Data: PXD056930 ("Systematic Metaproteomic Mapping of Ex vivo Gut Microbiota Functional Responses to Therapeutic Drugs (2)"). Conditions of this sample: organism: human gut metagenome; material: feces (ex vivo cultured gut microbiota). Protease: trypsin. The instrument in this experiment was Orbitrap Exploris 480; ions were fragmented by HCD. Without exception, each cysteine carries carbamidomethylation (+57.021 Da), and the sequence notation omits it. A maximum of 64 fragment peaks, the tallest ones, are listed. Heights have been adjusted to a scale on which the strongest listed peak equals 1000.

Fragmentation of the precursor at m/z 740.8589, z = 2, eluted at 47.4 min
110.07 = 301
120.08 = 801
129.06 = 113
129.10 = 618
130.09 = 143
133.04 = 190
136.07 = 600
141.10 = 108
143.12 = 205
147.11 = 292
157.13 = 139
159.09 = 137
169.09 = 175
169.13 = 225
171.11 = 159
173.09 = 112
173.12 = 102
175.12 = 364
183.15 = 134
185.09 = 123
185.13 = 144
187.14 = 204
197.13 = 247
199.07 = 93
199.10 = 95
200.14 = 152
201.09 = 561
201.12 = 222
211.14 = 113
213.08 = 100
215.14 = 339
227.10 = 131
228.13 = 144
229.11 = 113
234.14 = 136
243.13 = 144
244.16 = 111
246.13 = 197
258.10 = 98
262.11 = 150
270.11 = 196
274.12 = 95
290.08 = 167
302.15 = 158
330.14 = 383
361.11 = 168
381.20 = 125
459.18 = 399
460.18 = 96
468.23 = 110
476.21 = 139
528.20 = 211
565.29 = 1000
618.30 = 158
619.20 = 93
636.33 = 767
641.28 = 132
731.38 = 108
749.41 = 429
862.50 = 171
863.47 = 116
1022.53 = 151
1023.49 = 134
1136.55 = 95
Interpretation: [-17.0265]-QFAECIIAPSFSK (high)
Modified residues: cyclisation to pyroglutamate on the N-terminus
Formula: C68H101N15O20S
Share of listed intensity explained: 41%
Cleavages seen: 9 of 12
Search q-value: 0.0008
Order not shown by the fragments: Q1-A3, P9-S10
Marked peaks: imm F 120.08, y1-H2O 129.10, y1-NH3 130.09, imm C(cam) 133.04, y1 147.11, y2 234.14, a3 302.15, b3 330.14, internal AEC 361.11, y3 381.20, b4 459.18, y5 565.29, y6 636.33, y7 749.41, y8 862.50